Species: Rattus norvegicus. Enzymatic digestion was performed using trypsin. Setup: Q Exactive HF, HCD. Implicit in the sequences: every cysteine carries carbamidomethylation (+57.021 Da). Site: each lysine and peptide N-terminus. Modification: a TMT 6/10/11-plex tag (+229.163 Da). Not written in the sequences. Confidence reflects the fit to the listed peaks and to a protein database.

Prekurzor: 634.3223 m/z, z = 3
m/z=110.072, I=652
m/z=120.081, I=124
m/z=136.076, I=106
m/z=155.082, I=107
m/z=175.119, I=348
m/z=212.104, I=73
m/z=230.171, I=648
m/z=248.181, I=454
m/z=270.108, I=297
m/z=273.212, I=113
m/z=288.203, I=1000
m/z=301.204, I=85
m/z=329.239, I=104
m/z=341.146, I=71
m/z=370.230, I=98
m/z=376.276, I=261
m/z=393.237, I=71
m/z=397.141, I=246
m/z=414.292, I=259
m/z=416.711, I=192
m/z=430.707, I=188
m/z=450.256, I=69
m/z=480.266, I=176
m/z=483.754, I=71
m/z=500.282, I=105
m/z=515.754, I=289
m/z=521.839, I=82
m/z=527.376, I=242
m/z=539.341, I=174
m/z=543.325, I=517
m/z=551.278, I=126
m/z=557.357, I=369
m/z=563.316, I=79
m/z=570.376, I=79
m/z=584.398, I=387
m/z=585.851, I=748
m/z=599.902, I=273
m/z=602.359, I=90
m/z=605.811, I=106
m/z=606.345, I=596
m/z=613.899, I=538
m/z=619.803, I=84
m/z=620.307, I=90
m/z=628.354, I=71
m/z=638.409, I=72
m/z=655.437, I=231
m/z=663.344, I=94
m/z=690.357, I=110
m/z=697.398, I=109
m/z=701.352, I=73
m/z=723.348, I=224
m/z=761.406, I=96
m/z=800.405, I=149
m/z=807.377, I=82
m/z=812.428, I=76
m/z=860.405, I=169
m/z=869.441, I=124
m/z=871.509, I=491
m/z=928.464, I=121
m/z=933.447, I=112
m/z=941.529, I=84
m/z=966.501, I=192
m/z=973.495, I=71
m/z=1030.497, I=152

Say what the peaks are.
175.12 is y1 +R | 288.20 is y2 +I | 500.28 is y4 +PD | 663.34 is y5 +Y | 800.41 is y6 +H | 928.46 is y7 +Q | 563.32 is b2 +WF | 723.35 is b3 +C | 860.41 is b4 +H | 430.71 is b4^2+ | 973.50 is b5 +I | 551.28 is b6^2+ +Q | 619.80 is b7^2+ +H | 807.38 is b10^2+ +YPD | 110.07 is imm(H) | 120.08 is imm(F) | 136.08 is imm(Y) | 230.17 is intact tag | 620.31 is b7^2+ M+1

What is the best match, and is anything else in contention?
WFCHIQHYPDIR
Assignment confidence: 0.99

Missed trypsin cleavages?
None were missed.

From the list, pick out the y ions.
y1, y2, y4, y5, y6 and y7.

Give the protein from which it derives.
Eukaryotic translation elongation factor 1 epsilon-1 (Eef1e1, A0A8I6AE61), residues 145 to 156.

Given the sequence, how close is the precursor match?
Against the calculated m/z of 634.3208, the error is +2.4 ppm.